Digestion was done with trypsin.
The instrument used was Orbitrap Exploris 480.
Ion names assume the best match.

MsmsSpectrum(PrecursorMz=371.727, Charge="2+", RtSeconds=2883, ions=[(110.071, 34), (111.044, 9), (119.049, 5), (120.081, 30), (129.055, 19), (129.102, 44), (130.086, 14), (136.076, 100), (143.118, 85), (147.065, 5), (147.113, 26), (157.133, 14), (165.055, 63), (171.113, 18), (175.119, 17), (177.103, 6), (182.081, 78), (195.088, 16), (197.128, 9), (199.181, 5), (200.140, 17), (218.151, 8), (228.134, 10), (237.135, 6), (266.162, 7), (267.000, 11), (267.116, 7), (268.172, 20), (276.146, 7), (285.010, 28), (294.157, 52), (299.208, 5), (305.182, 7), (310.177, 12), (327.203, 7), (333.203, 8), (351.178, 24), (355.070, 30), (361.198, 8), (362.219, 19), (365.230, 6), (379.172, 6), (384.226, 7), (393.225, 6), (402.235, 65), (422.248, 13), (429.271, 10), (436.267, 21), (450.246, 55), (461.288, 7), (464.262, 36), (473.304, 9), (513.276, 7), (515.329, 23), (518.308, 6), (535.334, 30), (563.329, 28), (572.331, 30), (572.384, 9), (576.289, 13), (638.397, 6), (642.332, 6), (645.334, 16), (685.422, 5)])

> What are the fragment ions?
143.118: a2, 402.235: y4, 129.102: y1-H2O, 147.113: y1, 171.113: b2, 200.140: a3, 130.086: y1-NH3, 228.134: b3, 218.151: y2, 384.226: y4-H2O, 305.182: y3, 685.422: y7

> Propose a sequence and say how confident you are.
GLGIPSAK
Match confidence: confident, 99%

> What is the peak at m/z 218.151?
Ion: y2. m/z: 218.151. Corresponds to the last 2 residues (AK), charge 1+.

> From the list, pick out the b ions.
b2 and b3.

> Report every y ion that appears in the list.
y1, y2, y3, y4 and y7.